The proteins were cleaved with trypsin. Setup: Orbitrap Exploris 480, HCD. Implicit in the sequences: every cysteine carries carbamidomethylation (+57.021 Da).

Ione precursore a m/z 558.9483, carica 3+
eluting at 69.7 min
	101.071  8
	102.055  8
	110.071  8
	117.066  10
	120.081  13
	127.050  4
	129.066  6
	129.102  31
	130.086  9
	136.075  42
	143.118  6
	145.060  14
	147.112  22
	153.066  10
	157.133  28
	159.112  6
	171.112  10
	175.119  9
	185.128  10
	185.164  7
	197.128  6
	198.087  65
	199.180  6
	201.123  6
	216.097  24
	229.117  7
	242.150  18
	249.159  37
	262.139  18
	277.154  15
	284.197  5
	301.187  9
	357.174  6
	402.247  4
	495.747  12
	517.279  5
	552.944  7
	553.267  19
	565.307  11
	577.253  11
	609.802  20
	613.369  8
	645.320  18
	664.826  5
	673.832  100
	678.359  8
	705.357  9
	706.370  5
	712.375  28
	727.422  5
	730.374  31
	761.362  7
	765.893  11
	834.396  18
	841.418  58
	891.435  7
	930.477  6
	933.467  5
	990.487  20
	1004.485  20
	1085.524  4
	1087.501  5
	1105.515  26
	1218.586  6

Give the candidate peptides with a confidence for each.
GSALGALN(+0.98)GVEKWEDK
Assignment confidence: almost certain
Competing matches: none

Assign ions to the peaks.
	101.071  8 GA-CO internal
	102.055  8 Imm-E
	110.071  8 ?
	117.066  10 a2
	120.081  13 ?
	127.050  4 b2-H2O
	129.066  6 GA internal
	129.102  31 y1-H2O
	130.086  9 y1-NH3
	136.075  42 ?
	143.118  6 LG-CO internal
	145.060  14 b2
	147.112  22 y1
	153.066  10 ?
	157.133  28 AL-CO internal
	159.112  6 ?
	171.112  10 LG internal
	175.119  9 ?
	185.128  10 AL internal
	185.164  7 ?
	197.128  6 ?
	198.087  65 b3-H2O
	199.180  6 ?
	201.123  6 LN(+0.98)-CO internal
	216.097  24 b3
	229.117  7 LN(+0.98) internal
	242.150  18 ALG internal
	249.159  37 ?
	262.139  18 y2
	277.154  15 ?
	284.197  5 ?
	301.187  9 ?
	357.174  6 GALN(+0.98) internal
	402.247  4 ?
	495.747  12 y8^2
	517.279  5 ?
	552.944  7 precursor-H2O^3
	553.267  19 ?
	565.307  11 ?
	577.253  11 ?
	609.802  20 y10^2
	613.369  8 ?
	645.320  18 y11^2
	664.826  5 y12-H2O^2
	673.832  100 y12^2
	678.359  8 ?
	705.357  9 y5
	706.370  5 ?
	712.375  28 ?
	727.422  5 ?
	730.374  31 y13^2
	761.362  7 ?
	765.893  11 y14^2
	834.396  18 y6
	841.418  58 ?
	891.435  7 ?
	930.477  6 ?
	933.467  5 y7
	990.487  20 y8
	1004.485  20 ?
	1085.524  4 ?
	1087.501  5 y9-H2O
	1105.515  26 y9
	1218.586  6 ?

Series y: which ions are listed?
y1, y2, y5, y6, y7, y8, y9, y10, y11, y12, y13 and y14.

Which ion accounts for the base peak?
Peak at m/z 673.832, assigned y12^2: the last 12 residues (GALNGVEKWEDK), charge 2+.

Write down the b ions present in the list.
b2 and b3.